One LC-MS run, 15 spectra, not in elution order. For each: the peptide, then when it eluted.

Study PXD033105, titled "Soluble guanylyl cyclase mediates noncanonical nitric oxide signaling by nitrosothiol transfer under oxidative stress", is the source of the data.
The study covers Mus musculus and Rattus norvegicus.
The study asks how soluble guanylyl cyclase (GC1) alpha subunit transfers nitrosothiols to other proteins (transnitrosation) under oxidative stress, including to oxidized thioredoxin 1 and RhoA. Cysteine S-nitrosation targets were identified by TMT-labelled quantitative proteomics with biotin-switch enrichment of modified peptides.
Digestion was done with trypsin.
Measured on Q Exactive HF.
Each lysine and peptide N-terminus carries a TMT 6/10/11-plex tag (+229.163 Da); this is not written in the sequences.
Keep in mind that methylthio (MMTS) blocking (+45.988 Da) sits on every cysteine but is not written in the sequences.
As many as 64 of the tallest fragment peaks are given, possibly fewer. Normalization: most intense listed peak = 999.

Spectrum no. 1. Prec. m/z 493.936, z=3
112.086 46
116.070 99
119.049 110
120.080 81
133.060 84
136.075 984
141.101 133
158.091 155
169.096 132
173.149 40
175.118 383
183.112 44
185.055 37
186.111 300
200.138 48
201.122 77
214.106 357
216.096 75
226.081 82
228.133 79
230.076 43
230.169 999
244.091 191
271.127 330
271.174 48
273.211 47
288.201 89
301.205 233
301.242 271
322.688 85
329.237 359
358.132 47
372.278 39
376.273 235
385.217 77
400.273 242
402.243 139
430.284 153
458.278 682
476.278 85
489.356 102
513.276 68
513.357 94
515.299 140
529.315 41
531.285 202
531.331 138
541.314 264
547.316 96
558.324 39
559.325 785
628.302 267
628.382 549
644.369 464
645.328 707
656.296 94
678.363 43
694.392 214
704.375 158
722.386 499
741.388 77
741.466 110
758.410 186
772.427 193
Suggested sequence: VETYLNENLR
Estimated confidence: 0.99
Assignments: R-17 immonium 112.086, Y immonium 136.075, y1-17 158.091, y1 175.118, int. LN-28 200.138, int. NE-28 216.096, int. NE-18 226.081, int. LN 228.133, cleaved tag 230.169, int. NE 244.091, y2-17 271.174, y2 288.201, a1 301.242, b1 329.237, int. NEN 358.132, y3-17 385.217, y3 402.243, a2 430.284, b2 458.278, y4-18 513.276, y4 531.285, a3 531.331, b3-18 541.314, b3 559.325, y5-17 628.302, y5 645.328, a4 694.392, b4-18 704.375, b4 722.386, y6-17 741.388, y6 758.410
Retention time: 138.0 min

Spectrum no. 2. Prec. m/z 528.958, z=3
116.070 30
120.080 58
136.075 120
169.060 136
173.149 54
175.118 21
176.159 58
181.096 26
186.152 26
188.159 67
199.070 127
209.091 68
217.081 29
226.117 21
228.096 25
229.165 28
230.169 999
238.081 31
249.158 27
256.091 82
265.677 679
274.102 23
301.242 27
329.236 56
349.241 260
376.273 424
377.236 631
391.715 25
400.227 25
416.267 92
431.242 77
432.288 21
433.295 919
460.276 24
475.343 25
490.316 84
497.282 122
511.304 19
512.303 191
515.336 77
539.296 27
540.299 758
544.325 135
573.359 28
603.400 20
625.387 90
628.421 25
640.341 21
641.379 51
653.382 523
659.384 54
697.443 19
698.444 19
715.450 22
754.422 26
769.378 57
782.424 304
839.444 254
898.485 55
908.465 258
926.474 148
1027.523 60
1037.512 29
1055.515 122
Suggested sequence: FYIEGSEPGK
Estimated confidence: 0.99
Assignments: F immonium 120.080, Y immonium 136.075, int. SE-18 199.070, int. SE 217.081, cleaved tag 230.169, int. EGS-18 256.091, y3^2 265.677, int. EGS 274.102, a1 349.241, y1 376.273, b1 377.236, y2-17 416.267, y2 433.295, a2 512.303, b2 540.299, a3 625.387, y4-18 641.379, b3 653.382, y4 659.384, b4 782.424, b5 839.444, a6 898.485, b6-18 908.465, b6 926.474, a7 1027.523, b7-18 1037.512, b7 1055.515
Retention time: 140.1 min

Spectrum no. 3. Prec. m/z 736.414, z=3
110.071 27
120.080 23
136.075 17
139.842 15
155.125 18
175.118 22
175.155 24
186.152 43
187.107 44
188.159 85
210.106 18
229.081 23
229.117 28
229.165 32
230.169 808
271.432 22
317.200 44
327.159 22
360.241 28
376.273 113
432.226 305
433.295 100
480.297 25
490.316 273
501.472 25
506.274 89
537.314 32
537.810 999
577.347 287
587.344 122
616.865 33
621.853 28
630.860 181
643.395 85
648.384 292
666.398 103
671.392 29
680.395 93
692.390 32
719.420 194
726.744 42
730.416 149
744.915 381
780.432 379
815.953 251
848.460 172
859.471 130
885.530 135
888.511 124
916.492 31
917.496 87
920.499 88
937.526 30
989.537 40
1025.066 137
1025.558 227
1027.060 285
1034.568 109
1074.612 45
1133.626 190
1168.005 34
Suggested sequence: SDGKIDVSVEAASGGK
Estimated confidence: 0.99
Assignments: int. VS 187.107, int. ID 229.117, cleaved tag 230.169, b1 317.200, y1 376.273, b2 432.226, y2 433.295, b5^2 480.297, y3 490.316, b6^2 537.810, y4 577.347, b7^2 587.344, b8-18^2 621.853, b8^2 630.860, int. DGKI 643.395, y5 648.384, b9-18^2 671.392, b9^2 680.395, y6 719.420, precursor-18^3 730.416, b10^2 744.915, b11^2 780.432, b12^2 815.953, y7 848.460, b13^2 859.471, y14^2 888.511, b15^2 916.492, y9 1034.568, b6 1074.612, y10 1133.626
Retention time: 119.4 min

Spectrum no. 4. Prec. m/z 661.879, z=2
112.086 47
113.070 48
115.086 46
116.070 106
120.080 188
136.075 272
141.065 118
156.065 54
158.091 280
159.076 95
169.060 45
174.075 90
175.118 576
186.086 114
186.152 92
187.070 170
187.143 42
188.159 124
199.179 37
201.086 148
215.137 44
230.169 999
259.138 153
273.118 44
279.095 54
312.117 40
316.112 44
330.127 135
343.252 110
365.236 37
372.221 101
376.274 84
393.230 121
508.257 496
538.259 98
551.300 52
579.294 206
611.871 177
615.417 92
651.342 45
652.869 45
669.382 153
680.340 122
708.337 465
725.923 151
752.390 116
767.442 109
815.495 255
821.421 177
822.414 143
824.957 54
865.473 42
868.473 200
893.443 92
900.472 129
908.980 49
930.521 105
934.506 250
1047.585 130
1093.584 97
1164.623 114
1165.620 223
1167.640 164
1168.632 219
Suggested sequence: YDAEILLTR
Estimated confidence: 0.99
Assignments: R-17 immonium 112.086, Y immonium 136.075, y1-17 158.091, int. DA-28 159.076, y1 175.118, int. DA 187.070, int. LT-28 187.143, int. AE 201.086, int. LT 215.137, cleaved tag 230.169, y2-17 259.138, int. DAE 316.112, a1 365.236, y3-17 372.221, b1 393.230, b2 508.257, a3 551.300, b3 579.294, y5 615.417, precursor-18^2 652.869, a4 680.340, b4 708.337, y7 815.495, b5 821.421, y8 930.521, b6 934.506, b7 1047.585
Retention time: 155.1 min

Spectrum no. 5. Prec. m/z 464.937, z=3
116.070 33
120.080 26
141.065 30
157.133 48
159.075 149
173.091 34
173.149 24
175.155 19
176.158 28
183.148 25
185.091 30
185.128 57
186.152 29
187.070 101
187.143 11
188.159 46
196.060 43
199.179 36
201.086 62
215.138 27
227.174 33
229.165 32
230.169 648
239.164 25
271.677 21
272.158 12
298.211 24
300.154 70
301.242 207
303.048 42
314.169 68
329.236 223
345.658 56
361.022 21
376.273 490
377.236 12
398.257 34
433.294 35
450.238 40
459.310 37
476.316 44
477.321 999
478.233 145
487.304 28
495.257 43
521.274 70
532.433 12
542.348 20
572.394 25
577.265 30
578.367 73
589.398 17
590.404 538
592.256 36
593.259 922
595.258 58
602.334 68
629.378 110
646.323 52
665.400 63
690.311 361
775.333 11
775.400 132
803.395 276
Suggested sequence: VCPDLLTK
Estimated confidence: 0.98
Assignments: int. LT-28 187.143, int. LL-28 199.179, int. LT 215.138, int. LL 227.174, cleaved tag 230.169, y2^2 239.164, a1 301.242, b1 329.236, y1 376.273, a2 450.238, y2-18 459.310, y2 477.321, b2 478.233, y3-18 572.394, y3 590.404, b4 690.311, a5 775.400, b5 803.395
Retention time: 162.7 min

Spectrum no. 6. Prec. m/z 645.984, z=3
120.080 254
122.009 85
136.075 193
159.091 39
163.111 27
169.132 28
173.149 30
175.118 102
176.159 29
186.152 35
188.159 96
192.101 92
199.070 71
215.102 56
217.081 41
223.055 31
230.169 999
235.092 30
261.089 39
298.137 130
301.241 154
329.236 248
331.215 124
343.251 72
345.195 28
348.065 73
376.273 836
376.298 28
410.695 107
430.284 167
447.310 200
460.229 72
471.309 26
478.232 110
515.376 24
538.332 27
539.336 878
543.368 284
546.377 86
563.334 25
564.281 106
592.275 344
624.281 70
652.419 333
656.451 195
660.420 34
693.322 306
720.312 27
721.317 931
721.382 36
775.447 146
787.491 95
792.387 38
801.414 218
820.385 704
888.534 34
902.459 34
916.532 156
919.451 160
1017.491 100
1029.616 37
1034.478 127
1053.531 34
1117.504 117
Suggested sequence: VCNEVVDTCLYK
Estimated confidence: 0.99
Assignments: Y immonium 136.075, int. DT-18 199.070, int. VD 215.102, int. DT 217.081, cleaved tag 230.169, a1 301.241, b1 329.236, y1 376.273, b2 478.232, y2 539.336, a3 564.281, b3 592.275, y3 652.419, a4 693.322, b4 721.317, a5 792.387, y4 801.414, b5 820.385, y5 902.459, b6 919.451, y6 1017.491, b7 1034.478, b8-18 1117.504
Likely co-fragmented peptide: TVLIM(+15.99)ELINNVAK, charge 3, m/z 644.72; its peaks: b2 430.284, y2 447.310, b3 543.368, y3 546.377, b4 656.451, y4 660.420
Retention time: 171.3 min

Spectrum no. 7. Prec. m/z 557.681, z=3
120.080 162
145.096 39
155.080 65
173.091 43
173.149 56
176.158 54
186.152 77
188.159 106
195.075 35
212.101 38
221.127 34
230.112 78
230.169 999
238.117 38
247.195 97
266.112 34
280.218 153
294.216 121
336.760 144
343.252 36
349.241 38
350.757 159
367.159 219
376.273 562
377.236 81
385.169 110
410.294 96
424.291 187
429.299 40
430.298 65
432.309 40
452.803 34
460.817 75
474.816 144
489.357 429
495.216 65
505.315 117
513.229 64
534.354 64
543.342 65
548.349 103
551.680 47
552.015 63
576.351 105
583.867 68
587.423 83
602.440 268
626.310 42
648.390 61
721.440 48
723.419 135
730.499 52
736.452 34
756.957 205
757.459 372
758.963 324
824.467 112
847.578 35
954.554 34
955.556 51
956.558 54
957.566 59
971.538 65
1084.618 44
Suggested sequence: KIFTFAEK
Estimated confidence: 0.90
Assignments: F immonium 120.080, cleaved tag 230.169, b1^2 294.216, b2^2 350.757, y1 376.273, b3^2 424.291, b4^2 474.816, y2 505.315, b5^2 548.349, precursor-18^3 551.680, precursor-18^3 isotope 552.015, y3 576.351, b6^2 583.867, b1 587.423, b7^2 648.390, y4 723.419, y5 824.467, b3 847.578, y6 971.538, y7 1084.618
Retention time: 141.6 min

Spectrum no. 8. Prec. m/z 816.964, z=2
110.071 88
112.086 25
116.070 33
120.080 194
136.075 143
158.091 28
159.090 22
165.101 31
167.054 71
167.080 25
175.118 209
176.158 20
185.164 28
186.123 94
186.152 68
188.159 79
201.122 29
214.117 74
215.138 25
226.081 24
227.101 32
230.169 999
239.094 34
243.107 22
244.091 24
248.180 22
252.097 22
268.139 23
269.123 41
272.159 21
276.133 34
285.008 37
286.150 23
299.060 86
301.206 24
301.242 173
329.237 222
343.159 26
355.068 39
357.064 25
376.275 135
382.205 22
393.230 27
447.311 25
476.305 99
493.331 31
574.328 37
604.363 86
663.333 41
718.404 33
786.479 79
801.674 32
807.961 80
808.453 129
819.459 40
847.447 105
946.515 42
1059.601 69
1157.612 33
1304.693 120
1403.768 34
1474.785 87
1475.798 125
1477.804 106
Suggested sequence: VFQNEVLGTLQR
Estimated confidence: 0.99
Assignments: R-17 immonium 112.086, F immonium 120.080, y1-17 158.091, y1 175.118, cleaved tag 230.169, int. LGT 272.159, y2-17 286.150, a1 301.242, b1 329.237, int. NEV 343.159, b2 476.305, y5 574.328, b3 604.363, b4 718.404, y7 786.479, precursor-18^2 807.961, precursor-17^2 808.453, b5 847.447, b6 946.515, b7 1059.601, y10 1157.612, y11 1304.693
Retention time: 163.8 min

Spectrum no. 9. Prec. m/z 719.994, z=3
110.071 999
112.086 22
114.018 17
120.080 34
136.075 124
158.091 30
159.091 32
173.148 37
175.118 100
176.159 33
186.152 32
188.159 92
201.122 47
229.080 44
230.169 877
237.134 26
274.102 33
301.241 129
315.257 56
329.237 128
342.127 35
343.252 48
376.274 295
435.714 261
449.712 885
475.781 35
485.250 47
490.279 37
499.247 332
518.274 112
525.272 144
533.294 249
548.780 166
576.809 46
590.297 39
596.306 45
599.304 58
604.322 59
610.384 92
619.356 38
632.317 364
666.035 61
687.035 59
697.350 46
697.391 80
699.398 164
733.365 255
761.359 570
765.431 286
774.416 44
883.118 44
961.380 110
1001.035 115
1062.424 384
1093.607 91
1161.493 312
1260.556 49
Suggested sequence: GSGSNEHVVTCDTACK
Estimated confidence: 0.99
Assignments: H immonium 110.071, int. VT 201.122, cleaved tag 230.169, int. HV 237.134, y1 376.274, b7^2 449.712, a4 490.279, b8^2 499.247, b4 518.274, y2 525.272, b9^2 548.780, b10-18^2 590.297, y3 596.306, b10^2 599.304, a5 604.322, b5 632.317, y4 697.350, a6 733.365, b6 761.359, y6 961.380, y7 1062.424, y8 1161.493, y9 1260.556
Retention time: 114.7 min

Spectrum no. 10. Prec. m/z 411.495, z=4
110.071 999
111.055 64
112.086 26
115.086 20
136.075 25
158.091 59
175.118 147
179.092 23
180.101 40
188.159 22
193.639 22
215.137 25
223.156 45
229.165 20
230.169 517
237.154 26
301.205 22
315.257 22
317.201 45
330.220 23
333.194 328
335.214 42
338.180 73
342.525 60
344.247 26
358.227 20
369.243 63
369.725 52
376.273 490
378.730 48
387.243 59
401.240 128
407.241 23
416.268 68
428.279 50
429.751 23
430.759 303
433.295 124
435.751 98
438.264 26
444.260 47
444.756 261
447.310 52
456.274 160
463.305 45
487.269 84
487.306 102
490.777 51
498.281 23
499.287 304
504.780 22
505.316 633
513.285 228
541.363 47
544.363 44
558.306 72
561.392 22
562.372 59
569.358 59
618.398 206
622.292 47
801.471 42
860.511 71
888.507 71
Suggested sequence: RSLTNSHLEK
Estimated confidence: 0.99
Assignments: H immonium 110.071, R-17 immonium 112.086, b1^2 193.639, int. LT 215.137, cleaved tag 230.169, b2^2 237.154, b4-18^2 335.214, int. SHL 338.180, b7^3 342.525, y1 376.273, b5^2 401.240, precursor-17^4 407.241, b6-18^2 435.751, b6^2 444.756, b2-17 456.274, y2-18 487.306, y2 505.316, b7^2 513.285, b3-17 569.358, y3 618.398, b5 801.471, a6 860.511, b6 888.507
Retention time: 59.0 min

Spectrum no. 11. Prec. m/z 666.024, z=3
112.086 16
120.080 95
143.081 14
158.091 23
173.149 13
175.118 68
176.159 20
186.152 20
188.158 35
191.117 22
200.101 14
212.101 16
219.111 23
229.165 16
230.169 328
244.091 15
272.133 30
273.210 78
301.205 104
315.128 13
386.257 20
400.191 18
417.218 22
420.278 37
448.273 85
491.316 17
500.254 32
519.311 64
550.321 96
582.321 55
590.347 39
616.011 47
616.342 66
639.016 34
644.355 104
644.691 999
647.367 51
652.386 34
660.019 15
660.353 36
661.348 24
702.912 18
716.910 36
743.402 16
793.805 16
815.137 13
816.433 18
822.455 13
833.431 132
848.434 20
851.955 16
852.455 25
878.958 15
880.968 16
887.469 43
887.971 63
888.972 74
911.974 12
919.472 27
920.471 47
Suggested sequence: AFAAGADIKEM(+15.99)QNR
Estimated confidence: 0.99
Assignments: R-17 immonium 112.086, F immonium 120.080, y1-17 158.091, y1 175.118, int. AAG 200.101, cleaved tag 230.169, int. GAD 244.091, y2-17 272.133, a1 273.210, b1 301.205, int. AGAD 315.128, y3-17 400.191, y3 417.218, a2 420.278, b2 448.273, a3 491.316, y4-64 500.254, b3 519.311, y7-64^2 550.321, y7^2 582.321, b4 590.347, precursor-64^3 644.691, b5 647.367, b9^2 652.386, precursor-18^3 660.019, precursor-17^3 660.353, b10^2 716.910, y13-64^2 816.433, b7 833.431, y13^2 848.434
Retention time: 101.8 min

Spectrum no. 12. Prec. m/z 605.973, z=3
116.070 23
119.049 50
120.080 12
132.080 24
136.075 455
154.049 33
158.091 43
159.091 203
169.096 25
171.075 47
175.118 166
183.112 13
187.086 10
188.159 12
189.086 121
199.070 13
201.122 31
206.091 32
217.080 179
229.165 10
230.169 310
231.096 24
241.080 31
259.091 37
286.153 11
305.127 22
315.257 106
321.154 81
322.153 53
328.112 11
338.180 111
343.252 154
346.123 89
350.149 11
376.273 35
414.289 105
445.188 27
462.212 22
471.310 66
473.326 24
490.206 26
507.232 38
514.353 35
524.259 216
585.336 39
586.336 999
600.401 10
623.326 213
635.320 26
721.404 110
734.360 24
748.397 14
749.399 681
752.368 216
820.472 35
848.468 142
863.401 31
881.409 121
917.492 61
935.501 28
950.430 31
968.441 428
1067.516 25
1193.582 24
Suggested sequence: IAGDYVSEEVWYR
Estimated confidence: 0.99
Assignments: Y immonium 136.075, y1-17 158.091, W immonium 159.091, y1 175.118, int. SE-28 189.086, int. SE-18 199.070, int. SE 217.080, cleaved tag 230.169, int. EE-28 231.096, int. EE-18 241.080, int. EE 259.091, int. VW 286.153, a1 315.257, y2-17 321.154, int. WY-28 322.153, int. SEE-18 328.112, y2 338.180, b1 343.252, int. SEE 346.123, int. WY 350.149, b2 414.289, int. VSEE 445.188, b3 471.310, y3-17 507.232, y3 524.259, b4 586.336, y4 623.326, a5 721.404, y5-18 734.360, b5 749.399, y5 752.368, a6 820.472, b6 848.468, y6-18 863.401, y6 881.409, b7-18 917.492, b7 935.501, y7-18 950.430, y7 968.441, y8 1067.516, b9 1193.582
Retention time: 165.8 min

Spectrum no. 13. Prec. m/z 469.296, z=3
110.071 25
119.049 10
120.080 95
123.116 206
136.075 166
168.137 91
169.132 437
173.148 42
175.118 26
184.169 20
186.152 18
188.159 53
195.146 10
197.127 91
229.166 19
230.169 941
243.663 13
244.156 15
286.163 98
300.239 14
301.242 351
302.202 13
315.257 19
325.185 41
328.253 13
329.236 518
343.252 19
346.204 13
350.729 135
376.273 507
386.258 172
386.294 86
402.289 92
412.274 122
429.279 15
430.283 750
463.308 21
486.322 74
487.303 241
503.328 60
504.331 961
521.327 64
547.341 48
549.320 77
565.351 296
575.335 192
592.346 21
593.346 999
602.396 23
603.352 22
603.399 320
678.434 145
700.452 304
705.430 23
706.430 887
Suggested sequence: VTYLPVQK
Estimated confidence: 0.99
Assignments: Y immonium 136.075, int. PV-28 169.132, int. PV 197.127, cleaved tag 230.169, y2-17^2 244.156, a1 301.242, y3^2 302.202, int. PVQ 325.185, b1 329.236, y4^2 350.729, y1 376.273, a2 402.289, b2-18 412.274, b2 430.283, y2-18 486.322, y2-17 487.303, y2 504.331, a3 565.351, b3-18 575.335, b3 593.346, y3 603.399, a4 678.434, y4 700.452, b4 706.430
Retention time: 137.3 min

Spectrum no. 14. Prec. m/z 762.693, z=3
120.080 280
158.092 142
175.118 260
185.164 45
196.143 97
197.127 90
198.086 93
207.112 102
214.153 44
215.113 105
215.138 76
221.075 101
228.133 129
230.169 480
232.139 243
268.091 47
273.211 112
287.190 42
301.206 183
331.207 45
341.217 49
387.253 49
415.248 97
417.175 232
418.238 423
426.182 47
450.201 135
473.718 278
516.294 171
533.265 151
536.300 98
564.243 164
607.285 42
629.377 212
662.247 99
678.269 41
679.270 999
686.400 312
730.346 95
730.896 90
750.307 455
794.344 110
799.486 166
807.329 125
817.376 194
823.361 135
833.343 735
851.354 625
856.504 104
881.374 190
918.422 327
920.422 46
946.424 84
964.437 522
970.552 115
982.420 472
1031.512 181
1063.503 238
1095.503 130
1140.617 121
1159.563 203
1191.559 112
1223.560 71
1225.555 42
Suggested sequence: ACNDATLVQITSNM(+15.99)DSVGR
Estimated confidence: 0.99
Assignments: y1-17 158.092, y1 175.118, int. TL-18 197.127, y2-17 215.113, int. TL 215.138, int. VQ 228.133, cleaved tag 230.169, y2 232.139, a1 273.211, b1 301.206, y3 331.207, int. LVQ 341.217, y4 418.238, b2 450.201, y5 533.265, b3 564.243, b4-17 662.247, b4 679.270, y7-64 730.346, b5 750.307, y7 794.344, y8-64 817.376, a6 823.361, b6-18 833.343, b6 851.354, y8 881.374, y9-64 918.422, b7-18 946.424, b7 964.437, y9 982.420, b8 1063.503, y10 1095.503, y11-64 1159.563, b9 1191.559, y11 1223.560
Retention time: 163.5 min

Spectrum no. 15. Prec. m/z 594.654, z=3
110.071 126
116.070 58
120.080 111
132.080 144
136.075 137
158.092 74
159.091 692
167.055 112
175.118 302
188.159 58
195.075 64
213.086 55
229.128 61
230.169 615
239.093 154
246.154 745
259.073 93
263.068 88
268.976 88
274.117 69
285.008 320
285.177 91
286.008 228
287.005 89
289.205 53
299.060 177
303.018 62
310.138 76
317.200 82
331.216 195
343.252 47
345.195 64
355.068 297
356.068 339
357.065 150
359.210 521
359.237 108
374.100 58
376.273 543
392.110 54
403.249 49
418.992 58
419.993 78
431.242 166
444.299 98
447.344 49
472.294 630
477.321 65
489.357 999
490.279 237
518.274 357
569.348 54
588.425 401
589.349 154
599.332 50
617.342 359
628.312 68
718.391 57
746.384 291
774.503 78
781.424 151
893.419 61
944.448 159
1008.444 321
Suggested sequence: SNSVEM(+15.99)DWVLK
Estimated confidence: 0.99
Assignments: W immonium 159.091, cleaved tag 230.169, a1 289.205, b1 317.200, int. EM(+15.99)D-18 374.100, y1 376.273, int. EM(+15.99)D 392.110, a2 403.249, b2 431.242, y2 489.357, a3 490.279, b3 518.274, y3 588.425, a4 589.349, b4-18 599.332, b4 617.342, a5 718.391, b5 746.384, y4 774.503, b6 893.419, b7-64 944.448, b7 1008.444
Retention time: 153.2 min